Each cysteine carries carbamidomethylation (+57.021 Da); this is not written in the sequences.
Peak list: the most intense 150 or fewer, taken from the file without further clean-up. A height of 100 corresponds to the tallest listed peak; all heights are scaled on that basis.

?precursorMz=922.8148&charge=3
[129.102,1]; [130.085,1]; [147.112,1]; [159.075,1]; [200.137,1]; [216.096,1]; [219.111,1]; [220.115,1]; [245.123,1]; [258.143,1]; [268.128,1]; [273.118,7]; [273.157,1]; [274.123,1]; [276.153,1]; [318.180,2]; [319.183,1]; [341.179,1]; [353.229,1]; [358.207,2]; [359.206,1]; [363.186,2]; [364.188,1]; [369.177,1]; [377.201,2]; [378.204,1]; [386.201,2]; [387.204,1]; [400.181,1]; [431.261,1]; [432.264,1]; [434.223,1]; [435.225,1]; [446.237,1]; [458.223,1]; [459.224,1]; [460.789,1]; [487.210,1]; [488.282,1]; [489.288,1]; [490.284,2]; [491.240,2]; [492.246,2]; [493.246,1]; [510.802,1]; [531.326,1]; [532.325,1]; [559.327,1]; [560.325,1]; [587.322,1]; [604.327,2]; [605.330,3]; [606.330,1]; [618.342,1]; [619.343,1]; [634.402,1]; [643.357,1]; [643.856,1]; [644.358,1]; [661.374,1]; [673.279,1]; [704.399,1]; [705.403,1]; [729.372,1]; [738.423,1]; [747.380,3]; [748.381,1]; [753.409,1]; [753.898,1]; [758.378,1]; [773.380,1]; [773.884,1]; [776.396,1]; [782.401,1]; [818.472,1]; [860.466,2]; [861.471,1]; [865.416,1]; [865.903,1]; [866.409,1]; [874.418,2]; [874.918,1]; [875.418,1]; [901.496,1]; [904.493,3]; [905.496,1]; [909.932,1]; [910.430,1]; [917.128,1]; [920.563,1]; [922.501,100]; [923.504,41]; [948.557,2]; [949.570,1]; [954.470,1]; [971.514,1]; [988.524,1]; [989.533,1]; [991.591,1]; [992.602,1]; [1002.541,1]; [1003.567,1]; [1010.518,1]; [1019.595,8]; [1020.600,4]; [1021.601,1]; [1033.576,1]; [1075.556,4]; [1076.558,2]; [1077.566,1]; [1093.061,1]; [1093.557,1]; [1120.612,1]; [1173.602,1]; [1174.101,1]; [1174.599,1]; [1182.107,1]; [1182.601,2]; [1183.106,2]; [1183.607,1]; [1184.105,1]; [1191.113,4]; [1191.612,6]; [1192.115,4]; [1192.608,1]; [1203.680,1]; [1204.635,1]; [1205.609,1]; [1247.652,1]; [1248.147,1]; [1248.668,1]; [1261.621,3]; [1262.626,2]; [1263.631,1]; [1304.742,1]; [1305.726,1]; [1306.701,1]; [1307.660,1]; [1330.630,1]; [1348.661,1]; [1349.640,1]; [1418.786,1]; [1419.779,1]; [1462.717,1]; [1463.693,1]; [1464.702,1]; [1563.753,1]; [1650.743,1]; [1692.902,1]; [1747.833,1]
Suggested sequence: TGNLPVRPIAPSTNSGESQLEQLTEK [99%]
PTMs: none
Error: +1.1 ppm
Order not shown by the fragments: T1-G2, P5-V6, P8-I9, P11-S12, G16-E17
Fragment assignments: 147.112 is y1 | 276.153 is y2 | 377.201 is y3 | 490.284 is y4 | 618.342 is y5 | 747.380 is y6 | 860.466 is y7 | 988.524 is y8 | 1075.556 is y9 | 1261.621 is y11 | 1348.661 is y12 | 1563.753 is y14 | 1747.833 is y16 | 874.418 is y16 2+ | 909.932 is y17 2+ | 1093.061 is y20 2+ | 1191.113 is y22 2+ | 1247.652 is y23 2+ | 159.075 is b2 | 273.118 is b3 | 386.201 is b4 | 738.423 is b7 | 948.557 is b9 | 1019.595 is b10 | 1203.680 is b12 | 1304.742 is b13 | 753.409 is b15 2+ | 1010.518 is b20 2+ | 129.102 is y1-H2O | 130.085 is y1-NH3 | 258.143 is y2-H2O | 729.372 is y6-H2O | 1330.630 is y12-H2O | 773.380 is y14-H2O 2+ | 865.416 is y16-H2O 2+ | 865.903 is y16-NH3 2+ | 1182.107 is y22-H2O 2+ | 1182.601 is y22-NH3 2+ | 369.177 is b4-NH3 | 245.123 is a3 | 358.207 is a4 | 920.563 is a9 | 917.128 is parent-NH3 3+ | 216.096 is int. TN | 353.229 is int. PVR | 400.181 is int. PSTN | 458.223 is int. ESQL | 487.210 is int. PSTNS | 634.402 is int. PVRPIA | 274.123 is b3 13C | 378.204 is y3 13C | 387.204 is b4 13C | 619.343 is y5 13C | 748.381 is y6 13C | 773.884 is y14-H2O 2+ 13C | 861.471 is y7 13C | 866.409 is y16-NH3 2+ 13C | 874.918 is y16 2+ 13C | 875.418 is y16 2+ 13C2 | 910.430 is y17 2+ 13C | 989.533 is y8 13C | 1020.600 is b10 13C | 1021.601 is b10 13C2 | 1076.558 is y9 13C | 1077.566 is y9 13C2 | 1093.557 is y20 2+ 13C | 1183.106 is y22-NH3 2+ 13C | 1183.607 is y22-NH3 2+ 13C2 | 1184.105 is y22-NH3 2+ 13C3 | 1191.612 is y22 2+ 13C | 1192.115 is y22 2+ 13C2 | 1192.608 is y22 2+ 13C3 | 1248.147 is y23 2+ 13C | 1262.626 is y11 13C | 1263.631 is y11 13C2

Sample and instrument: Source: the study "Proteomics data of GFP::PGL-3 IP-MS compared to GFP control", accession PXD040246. The sample was obtained from Caenorhabditis elegans. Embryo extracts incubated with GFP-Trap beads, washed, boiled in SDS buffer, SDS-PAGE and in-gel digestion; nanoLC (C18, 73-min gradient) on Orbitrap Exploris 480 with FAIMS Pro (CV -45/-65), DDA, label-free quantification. Sample details: material: embryos; treatment: heat stress (26 °C); extract: GFP-Trap immunoprecipitation. Digestion protease: trypsin. Mass spectrometer: Orbitrap Exploris 480. Fragmentation method: HCD.